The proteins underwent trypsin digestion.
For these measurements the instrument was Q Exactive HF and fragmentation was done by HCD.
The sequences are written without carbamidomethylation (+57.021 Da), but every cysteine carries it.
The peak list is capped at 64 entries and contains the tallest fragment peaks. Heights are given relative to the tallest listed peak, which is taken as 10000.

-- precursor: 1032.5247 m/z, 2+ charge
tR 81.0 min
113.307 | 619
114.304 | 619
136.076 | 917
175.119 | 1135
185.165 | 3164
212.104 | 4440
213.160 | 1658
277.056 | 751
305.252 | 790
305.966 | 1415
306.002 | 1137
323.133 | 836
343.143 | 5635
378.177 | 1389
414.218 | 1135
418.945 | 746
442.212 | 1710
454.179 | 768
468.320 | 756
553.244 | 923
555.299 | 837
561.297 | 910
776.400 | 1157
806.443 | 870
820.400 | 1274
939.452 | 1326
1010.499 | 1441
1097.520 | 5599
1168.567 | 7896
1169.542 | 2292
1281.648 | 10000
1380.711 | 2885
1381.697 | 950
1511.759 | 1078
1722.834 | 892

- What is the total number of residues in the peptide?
  Peptide length = 19 residues.

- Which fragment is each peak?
  Y immonium at 136.076; y1 at 175.119; a2 at 185.165; int(PN) at 212.104; b2 at 213.160; int(PNM) at 343.143; int(PNMV) at 442.212; int(PNMVI) at 555.299; y5 at 561.297; y7 at 776.400; y8 at 939.452; y9 at 1010.499; y10 at 1097.520; y11 at 1168.567; y12 at 1281.648; y13 at 1380.711; y14 at 1511.759; y16 at 1722.834

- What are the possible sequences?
    LVEPNMVIASAYSQGTLDR (very strong)

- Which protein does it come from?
  Pyrroline-5-carboxylate reductase (proC, Q18C14), residues 25 to 43.

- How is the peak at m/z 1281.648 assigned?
  m/z 1281.648 is identified as y12, representing the last 12 residues (IASAYSQGTLDR), charge 1+.